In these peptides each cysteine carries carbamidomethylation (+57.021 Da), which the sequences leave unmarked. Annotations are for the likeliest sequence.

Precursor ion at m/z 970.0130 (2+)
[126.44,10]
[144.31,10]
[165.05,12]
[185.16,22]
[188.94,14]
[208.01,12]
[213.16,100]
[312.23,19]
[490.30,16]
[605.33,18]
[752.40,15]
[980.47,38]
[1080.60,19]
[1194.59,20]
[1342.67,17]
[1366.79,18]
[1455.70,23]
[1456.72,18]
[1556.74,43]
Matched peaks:
- 185.16: a2
- 213.16: b2
- 312.23: b3
- 490.30: y4
- 605.33: y5
- 752.40: y6
- 1194.59: y10
- 1455.70: y12
- 1556.74: y13
Rank 1: VLVATNFDEVVFDTNKK [99%]
Modifications: none; Formula: C88H139N21O28; Theoretical neutral mass: 1938.0098 Da; Bond coverage: 8 of 16; Observed mass: 1938.011 Da; Residues whose order the peaks leave open: V1-L2, N6-F7, D8-V11, T14-K17

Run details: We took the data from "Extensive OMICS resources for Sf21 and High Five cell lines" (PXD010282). Species in the dataset: Spodoptera frugiperda and Trichoplusia ni. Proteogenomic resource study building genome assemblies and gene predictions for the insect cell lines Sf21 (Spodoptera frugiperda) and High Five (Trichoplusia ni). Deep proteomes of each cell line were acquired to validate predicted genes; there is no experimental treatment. Sample details: strain: High Five; material: cells; extract: tryptic peptides, high pH reversed-phase prefractionated; method: MaxQuant Andromeda peak list, HCD FTMS. Protease for the digest: trypsin. Note that fragments of known charge are reported as if singly charged.